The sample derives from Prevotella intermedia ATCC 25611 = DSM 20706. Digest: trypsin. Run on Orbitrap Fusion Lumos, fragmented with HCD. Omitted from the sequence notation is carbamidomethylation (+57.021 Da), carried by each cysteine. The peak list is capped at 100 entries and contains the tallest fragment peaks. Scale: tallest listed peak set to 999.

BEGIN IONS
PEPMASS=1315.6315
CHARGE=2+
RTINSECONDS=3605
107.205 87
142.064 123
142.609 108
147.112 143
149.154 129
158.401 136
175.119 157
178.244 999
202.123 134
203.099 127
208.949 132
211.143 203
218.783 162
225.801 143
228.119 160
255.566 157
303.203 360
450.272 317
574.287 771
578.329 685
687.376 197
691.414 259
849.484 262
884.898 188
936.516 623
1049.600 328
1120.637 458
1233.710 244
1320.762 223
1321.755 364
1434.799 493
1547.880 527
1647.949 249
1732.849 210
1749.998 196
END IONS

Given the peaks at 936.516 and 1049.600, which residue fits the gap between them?
The gap amounts to 113.084; the matching residue is leucine or isoleucine (L/I) at residue mass 113.084.

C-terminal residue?
K, that is, lysine.

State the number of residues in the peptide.
Number of residues: 26.

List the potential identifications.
{"GDQMGMCATMINSLALSSALGAFGVK": "very strong"}

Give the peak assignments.
578.329: y6
936.516: y10
1547.880: y16
1434.799: y15
1120.637: y12
303.203: y3
1049.600: y11
450.272: y4
849.484: y9
691.414: y7
1233.710: y13
1320.762: y14
147.112: y1

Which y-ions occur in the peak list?
y1, y3, y4, y6, y7, y9, y10, y11, y12, y13, y14, y15 and y16.